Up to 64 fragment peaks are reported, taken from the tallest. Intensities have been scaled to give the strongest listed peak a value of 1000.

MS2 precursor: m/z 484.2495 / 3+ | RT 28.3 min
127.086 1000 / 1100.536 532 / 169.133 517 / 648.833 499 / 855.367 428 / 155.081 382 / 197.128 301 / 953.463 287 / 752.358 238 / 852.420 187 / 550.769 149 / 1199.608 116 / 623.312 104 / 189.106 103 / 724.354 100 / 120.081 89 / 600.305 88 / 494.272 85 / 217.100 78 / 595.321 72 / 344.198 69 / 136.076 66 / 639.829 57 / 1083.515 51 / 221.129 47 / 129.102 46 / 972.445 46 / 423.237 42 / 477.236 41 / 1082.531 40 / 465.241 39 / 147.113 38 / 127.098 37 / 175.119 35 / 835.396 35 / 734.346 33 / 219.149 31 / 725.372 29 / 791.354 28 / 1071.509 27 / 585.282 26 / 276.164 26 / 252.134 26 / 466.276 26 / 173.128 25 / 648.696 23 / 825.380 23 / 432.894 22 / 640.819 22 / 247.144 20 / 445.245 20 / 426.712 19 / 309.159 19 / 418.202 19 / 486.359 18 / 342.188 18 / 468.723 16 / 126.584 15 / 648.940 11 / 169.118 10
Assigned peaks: 147.113: y1 +K, 466.276: y3 +RY, 595.321: y4 +E, 724.354: y5 +E, 852.420: y6 +Q, 426.712: y6++, 953.463: y7 +T, 477.236: y7++, 1100.536: y8 +F, 550.769: y8++, 1199.608: y9 +V, 600.305: y9++, 648.833: y10++ +P, 465.241: y11+++ +P, 155.081: b2 +GP, 252.134: b3 +P, 129.102: y1-H2O, 835.396: y6-NH3, 418.202: y6-NH3++, 468.723: y7-NH3++, 1082.531: y8-H2O, 1083.515: y8-NH3, 639.829: y10-H2O++, 127.086: a2, 169.133: int PV-CO, 197.128: int PV, 219.149: int VF-CO, 247.144: int VF, 344.198: int PVF, 445.245: int PVFT, 120.081: immonium F, 136.076: immonium Y
Best candidate: GPPVFTQEERYK
Estimated probability: 0.99
Modified residues: none; Chemical formula: C66H99N17O20; Calculated monoisotopic mass: 1449.7252 Da; Precursor error: +1.0 ppm; Stretches of unproven order: R10-Y11

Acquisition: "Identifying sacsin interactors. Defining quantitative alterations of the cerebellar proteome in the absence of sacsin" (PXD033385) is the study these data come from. Species listed for the study: Homo sapiens and Mus musculus. Recorded for this sample: strain: C57BL/6; material: cerebellum; genotype: Sacs knockout; extract: whole tissue lysate (8 M urea); method: Orbitrap Exploris 480. Protein cleavage by trypsin. Peptide fragmentation: HCD.